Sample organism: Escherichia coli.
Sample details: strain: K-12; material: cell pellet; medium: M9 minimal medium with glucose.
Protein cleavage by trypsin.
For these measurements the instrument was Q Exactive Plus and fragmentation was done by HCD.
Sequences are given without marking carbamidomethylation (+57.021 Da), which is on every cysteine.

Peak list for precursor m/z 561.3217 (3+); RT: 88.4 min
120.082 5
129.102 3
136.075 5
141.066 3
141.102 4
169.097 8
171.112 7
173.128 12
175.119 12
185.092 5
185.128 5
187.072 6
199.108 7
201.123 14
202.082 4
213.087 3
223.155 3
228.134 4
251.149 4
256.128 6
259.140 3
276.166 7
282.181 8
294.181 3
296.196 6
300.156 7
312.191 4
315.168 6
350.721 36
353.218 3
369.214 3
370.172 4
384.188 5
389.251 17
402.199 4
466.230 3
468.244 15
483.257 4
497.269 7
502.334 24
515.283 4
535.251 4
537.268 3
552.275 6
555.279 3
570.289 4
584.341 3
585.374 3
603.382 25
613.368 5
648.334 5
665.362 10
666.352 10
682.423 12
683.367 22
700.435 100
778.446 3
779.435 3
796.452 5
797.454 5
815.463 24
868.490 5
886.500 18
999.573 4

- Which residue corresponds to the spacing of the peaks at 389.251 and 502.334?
  The separation is 113.083, consistent with leucine or isoleucine (L/I) at residue mass 113.084.

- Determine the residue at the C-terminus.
  Arginine, R.

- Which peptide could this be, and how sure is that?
  ISINSPALADPTLITR
How sure: 0.99

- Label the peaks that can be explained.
  int(PA-CO) 141.102, int(PA) 169.097, int(PT-CO) 171.112, a2 173.128, y1 175.119, int(SP) 185.092, int(AL) 185.128, int(AD) 187.072, int(PT) 199.108, b2 201.123, int(NS) 202.082, int(DP) 213.087, int(IN) 228.134, int(SPA) 256.128, y2-NH3 259.140, y2 276.166, int(PAL) 282.181, int(PTL-H2O) 294.181, b3-H2O 296.196, int(LAD) 300.156, int(PTL) 312.191, int(SIN) 315.168, y6^2 350.721, int(PALA) 353.218, int(SPAL) 369.214, int(NSPA) 370.172, y3 389.251, int(SINS) 402.199, int(PALAD) 468.244, b5-H2O 497.269, y4 502.334, b5 515.283, y11^2 584.341, y5-H2O 585.374, y5 603.382, b7-H2O 665.362, b7-NH3 666.352, y6-H2O 682.423, b7 683.367, y6 700.435, b8-H2O 778.446, b8-NH3 779.435, b8 796.452, y7-H2O 797.454, y7 815.463, y8-H2O 868.490, y8 886.500

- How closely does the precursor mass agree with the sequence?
  Referenced to the computed m/z of 561.3210, the error is +1.3 ppm.

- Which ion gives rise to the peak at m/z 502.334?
  m/z 502.334 corresponds to y4, i.e. the last 4 residues (LITR), charge 1+.

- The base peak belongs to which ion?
  The peak at m/z 700.435 comes from y6, that is, the last 6 residues (PTLITR), charge 1+.